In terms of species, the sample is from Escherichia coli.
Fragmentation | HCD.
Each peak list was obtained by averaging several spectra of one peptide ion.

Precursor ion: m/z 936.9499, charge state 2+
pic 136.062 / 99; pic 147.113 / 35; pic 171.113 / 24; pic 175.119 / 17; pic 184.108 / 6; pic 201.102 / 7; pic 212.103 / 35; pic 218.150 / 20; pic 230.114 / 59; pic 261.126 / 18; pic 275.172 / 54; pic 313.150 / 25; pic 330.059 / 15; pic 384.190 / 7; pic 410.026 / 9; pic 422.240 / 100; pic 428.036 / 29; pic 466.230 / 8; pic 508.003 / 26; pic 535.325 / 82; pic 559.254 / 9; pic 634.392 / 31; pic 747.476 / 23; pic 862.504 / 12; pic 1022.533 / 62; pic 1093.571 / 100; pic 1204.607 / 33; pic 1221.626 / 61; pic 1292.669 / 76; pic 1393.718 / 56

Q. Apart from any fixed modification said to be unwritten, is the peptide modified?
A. Yes, record phosphorylation on T3 and carbamidomethylation on C9.

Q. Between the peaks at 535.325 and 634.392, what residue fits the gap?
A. The spacing comes out at 99.067. That corresponds to valine (V), residue mass 99.068.

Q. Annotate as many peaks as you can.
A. 422.24 (y4), 1093.57 (y10), 535.33 (y5), 1292.67 (y12), 1022.53 (y9), 1221.63 (y11), 230.11 (internal-QT), 1393.72 (y13), 275.17 (y3), 147.11 (y1), 212.10 (internal-QT-H2O), 1204.61 (y11-NH3), 634.39 (y6), 171.11 (b2), 747.48 (y7), 218.15 (y2), 862.50 (y8)

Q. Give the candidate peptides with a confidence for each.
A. AVT[Phospho]QTAQAC[Carbamidomethyl]DLVIFGAK, 98%